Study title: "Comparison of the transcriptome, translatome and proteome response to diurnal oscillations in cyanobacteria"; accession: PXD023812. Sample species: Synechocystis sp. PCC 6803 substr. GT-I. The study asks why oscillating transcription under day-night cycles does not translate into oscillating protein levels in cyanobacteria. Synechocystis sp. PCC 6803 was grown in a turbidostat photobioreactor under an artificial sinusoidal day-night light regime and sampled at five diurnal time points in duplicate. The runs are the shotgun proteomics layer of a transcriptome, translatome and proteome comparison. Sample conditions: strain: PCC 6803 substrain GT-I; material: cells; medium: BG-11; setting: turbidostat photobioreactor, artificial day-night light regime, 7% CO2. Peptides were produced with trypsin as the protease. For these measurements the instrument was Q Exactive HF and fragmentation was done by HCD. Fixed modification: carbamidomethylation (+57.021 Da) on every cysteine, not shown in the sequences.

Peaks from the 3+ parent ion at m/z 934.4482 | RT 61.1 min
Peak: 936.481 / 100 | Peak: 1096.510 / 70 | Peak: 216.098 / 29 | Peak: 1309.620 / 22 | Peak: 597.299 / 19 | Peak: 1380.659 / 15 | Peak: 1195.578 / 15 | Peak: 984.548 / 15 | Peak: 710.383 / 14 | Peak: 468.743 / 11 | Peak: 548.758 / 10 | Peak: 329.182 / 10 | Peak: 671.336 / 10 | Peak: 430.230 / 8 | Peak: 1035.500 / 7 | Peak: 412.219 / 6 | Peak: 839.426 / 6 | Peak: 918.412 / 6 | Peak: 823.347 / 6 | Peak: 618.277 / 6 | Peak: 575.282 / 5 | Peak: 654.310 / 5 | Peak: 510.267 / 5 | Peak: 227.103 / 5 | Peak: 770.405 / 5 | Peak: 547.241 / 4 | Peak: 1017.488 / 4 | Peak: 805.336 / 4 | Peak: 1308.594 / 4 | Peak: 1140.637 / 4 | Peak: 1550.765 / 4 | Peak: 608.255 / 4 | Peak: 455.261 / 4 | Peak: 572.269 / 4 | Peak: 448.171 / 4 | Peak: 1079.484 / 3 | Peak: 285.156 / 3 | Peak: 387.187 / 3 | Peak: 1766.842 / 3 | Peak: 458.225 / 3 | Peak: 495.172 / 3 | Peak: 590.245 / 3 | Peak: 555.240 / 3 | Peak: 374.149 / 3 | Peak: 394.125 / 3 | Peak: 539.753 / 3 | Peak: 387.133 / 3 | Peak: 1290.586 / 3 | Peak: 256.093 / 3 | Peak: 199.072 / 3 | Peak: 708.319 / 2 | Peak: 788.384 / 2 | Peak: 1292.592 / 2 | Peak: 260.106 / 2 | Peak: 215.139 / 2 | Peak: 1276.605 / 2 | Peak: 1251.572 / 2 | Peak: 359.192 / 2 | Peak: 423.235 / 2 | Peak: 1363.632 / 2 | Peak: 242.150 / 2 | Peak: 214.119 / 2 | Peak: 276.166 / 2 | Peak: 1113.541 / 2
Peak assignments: y2+ +TR 276.166, y3+ +F 423.235, y4+ +S 510.267, y5+ +S 597.299, y6+ +I 710.383, y7+ +E 839.426, y8+ +P 936.481, y8++ 468.743, y9+ +C 1096.510, y9++ 548.758, y10+ +V 1195.578, y11+ +N 1309.620, y12+ +A 1380.659, y14+ +GL 1550.765, y16+ +N(deam)T 1766.842, b2+ +SQ 216.098, b3+ +L 329.182, b4+ +T 430.230, b6+ +YD 708.319, b7+ +D 823.347, b9+ +IV 1035.500, b11+ +N(deam)T 1251.572, b12+ +G 1308.594, y9-NH3+ 1079.484, y9-H2O++ 539.753, y11-NH3+ 1292.592, y12-NH3+ 1363.632, b2-NH3+ 199.072, b4-H2O+ 412.219, b5-H2O+ 575.282, b7-H2O+ 805.336, b8-H2O+ 918.412, b9-H2O+ 1017.488, b12-H2O+ 1290.586, int. NV 214.119, int. LT 215.139, int. PE 227.103, int. QL 242.150, int. VC 260.106, int. ANV 285.156, int. NVC 374.149, int. CPE 387.133, int. N(deam)TGL 387.187, int. YDD 394.125, int. TYDD 495.172
What it could be: {"SQLTYDDIVN(deam)TGLANVCPEISSFTR": 0.99}
Monoisotopic mass: 2800.3225 Da
Precursor error: +0.1 ppm
Explained intensity: 84%
Bonds covered: 19 of 24
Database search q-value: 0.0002
Protein match: Photosystem II extrinsic protein O (psbO, P10549)
Protein's organism: Synechocystis sp.
Observed mass: 2800.323 Da